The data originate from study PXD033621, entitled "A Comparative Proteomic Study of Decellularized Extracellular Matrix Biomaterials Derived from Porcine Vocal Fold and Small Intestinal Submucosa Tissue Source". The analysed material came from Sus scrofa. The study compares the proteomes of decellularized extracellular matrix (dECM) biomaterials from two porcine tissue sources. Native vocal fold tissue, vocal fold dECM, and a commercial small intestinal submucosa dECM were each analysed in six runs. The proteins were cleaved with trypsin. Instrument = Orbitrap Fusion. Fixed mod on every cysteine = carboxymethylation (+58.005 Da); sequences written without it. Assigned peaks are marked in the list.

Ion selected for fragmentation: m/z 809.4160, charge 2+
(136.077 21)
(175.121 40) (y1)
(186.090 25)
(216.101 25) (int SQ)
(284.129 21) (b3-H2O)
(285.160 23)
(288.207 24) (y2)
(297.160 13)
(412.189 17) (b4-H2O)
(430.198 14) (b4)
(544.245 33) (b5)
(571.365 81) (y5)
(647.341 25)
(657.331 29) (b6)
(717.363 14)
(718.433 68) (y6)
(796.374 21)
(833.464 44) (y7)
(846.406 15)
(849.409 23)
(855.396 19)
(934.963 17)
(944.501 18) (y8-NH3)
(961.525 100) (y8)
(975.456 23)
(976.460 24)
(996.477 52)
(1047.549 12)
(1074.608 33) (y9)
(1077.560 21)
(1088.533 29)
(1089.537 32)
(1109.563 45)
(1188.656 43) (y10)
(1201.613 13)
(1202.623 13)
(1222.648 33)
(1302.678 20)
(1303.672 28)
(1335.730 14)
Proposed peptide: [Formyl]-VSSQNIQDFPSVLR
Est. probability: 75%
Next best: VS[Formyl]SQNIQDFPSVLR 5%; VSS[Formyl]QNIQDFPSVLR 5%
Neutral mass: 1616.817 Da